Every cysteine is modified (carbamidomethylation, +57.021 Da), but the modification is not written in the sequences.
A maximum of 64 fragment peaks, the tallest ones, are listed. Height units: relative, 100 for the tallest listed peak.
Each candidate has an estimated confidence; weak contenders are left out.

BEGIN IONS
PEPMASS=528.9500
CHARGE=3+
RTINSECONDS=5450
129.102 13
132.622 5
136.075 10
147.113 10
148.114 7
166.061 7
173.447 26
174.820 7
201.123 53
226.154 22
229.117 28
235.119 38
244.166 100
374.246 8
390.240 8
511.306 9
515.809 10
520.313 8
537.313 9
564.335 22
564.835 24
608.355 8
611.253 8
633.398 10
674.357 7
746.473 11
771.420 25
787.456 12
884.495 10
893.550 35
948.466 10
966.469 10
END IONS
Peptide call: VENDPHFIIYLPK 99%
Theoretical neutral mass: 1583.8348 Da
Precursor error: -4.2 ppm
Explained intensity: 77%
Cleavages seen: 8 of 12
Order not shown by the fragments: V1-E2, N3-D4, F7-I8, Y10-L11
Marked peaks:
129.102 → y1-H2O
136.075 → Y immonium
147.113 → y1
201.123 → a2
226.154 → y2-H2O
229.117 → b2
235.119 → int. PH
244.166 → y2
374.246 → int. FII
390.240 → int. IIY
511.306 → int. HFII
515.809 → y8++
520.313 → y4
564.335 → y9++
564.835 → y9++ 13C
608.355 → int. PHFII
633.398 → y5
771.420 → int. PHFIIY
893.550 → y7

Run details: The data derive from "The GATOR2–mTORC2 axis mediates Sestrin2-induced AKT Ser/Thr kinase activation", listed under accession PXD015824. Sample origin: Homo sapiens. The sample: strain: HepG2; material: cell lysate; extract: anti-Flag pull-down; time: 24 h after adenovirus. Proteolysis was carried out with trypsin. Run on Orbitrap Fusion, fragmented with HCD.